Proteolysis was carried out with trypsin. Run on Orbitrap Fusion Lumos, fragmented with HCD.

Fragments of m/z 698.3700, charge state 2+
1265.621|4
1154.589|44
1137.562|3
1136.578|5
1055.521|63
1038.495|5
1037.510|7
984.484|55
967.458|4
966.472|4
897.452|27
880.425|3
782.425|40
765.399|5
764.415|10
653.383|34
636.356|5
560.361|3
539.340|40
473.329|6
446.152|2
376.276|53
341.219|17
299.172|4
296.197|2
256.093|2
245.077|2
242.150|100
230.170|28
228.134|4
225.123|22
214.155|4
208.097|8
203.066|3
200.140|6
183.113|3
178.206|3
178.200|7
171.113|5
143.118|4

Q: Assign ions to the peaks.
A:
y1+ +K[TMT6plex] 376.276
y2+ +Y 539.340
y3+ +N 653.383
y4+ +E 782.425
y5+ +D 897.452
y6+ +S 984.484
y7+ +A 1055.521
y8+ +V 1154.589
b2+ +LQ 242.150
b3+ +V 341.219
y3-NH3+ 636.356
y4-H2O+ 764.415
y4-NH3+ 765.399
y5-NH3+ 880.425
y6-H2O+ 966.472
y6-NH3+ 967.458
y7-H2O+ 1037.510
y7-NH3+ 1038.495
y8-H2O+ 1136.578
y8-NH3+ 1137.562
y9-NH3+ 1265.621
b2-NH3+ 225.123
a2+ 214.155
internal VA-CO 143.118
internal VA 171.113
internal QV-CO 200.140
internal SD 203.066
internal QV 228.134
internal DE 245.077
internal QVA 299.172
internal SDEN 446.152
tag ion 230.170

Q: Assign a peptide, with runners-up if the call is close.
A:
1) LQVASDENYK[TMT6plex] (0.99)

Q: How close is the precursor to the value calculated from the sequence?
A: The expected m/z is 698.3695, making the error +0.7 ppm.